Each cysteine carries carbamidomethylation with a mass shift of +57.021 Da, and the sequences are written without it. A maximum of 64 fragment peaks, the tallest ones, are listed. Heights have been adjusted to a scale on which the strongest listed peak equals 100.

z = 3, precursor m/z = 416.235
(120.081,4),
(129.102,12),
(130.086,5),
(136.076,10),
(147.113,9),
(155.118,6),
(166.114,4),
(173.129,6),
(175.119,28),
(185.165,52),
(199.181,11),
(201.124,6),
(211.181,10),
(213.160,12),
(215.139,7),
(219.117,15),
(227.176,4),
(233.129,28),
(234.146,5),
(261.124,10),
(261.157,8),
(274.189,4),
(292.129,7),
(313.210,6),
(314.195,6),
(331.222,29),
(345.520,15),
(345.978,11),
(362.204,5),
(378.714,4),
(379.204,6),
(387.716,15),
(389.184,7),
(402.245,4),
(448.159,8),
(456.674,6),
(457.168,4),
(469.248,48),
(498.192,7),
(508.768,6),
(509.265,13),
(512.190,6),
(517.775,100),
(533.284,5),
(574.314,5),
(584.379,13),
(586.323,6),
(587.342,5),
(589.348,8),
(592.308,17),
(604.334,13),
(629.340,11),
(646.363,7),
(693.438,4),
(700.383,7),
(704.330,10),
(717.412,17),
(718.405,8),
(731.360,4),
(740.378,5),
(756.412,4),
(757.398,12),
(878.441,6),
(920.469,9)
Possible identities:
#1 VLPYQSIDRR | 0.99
Mods: none
Calculated monoisotopic mass: 1245.6830 Da
Bond coverage: 7 of 9
Source protein: Piwi domain-containing protein (csr-1, H2KZD5)
Measured neutral mass: 1245.683 Da
Order not shown by the fragments: S6-D8
Ions assigned: imm. Y at 136.08, y2^2 at 166.11, internal-SI-CO at 173.13, y1 at 175.12, a2 at 185.17, internal-SI at 201.12, b2 at 213.16, internal-PY-CO at 233.13, internal-PY at 261.12, internal-YQ at 292.13, y2-H2O at 313.21, y2-NH3 at 314.20, y2 at 331.22, y8^3 at 345.52, y6-H2O^2 at 378.71, y6-NH3^2 at 379.20, y6^2 at 387.72, internal-PYQ at 389.18, y7^2 at 469.25, y8-H2O^2 at 508.77, y8-NH3^2 at 509.27, y8^2 at 517.78, y9^2 at 574.31, y5-NH3 at 629.34, y5 at 646.36, internal-PYQSID at 704.33, y6-H2O at 756.41, y6-NH3 at 757.40, y7-NH3 at 920.47

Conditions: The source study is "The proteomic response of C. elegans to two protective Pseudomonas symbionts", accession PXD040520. The sample was prepared from Caenorhabditis elegans. Protein cleavage by trypsin. Instrument = Orbitrap Fusion Lumos; fragmentation = HCD.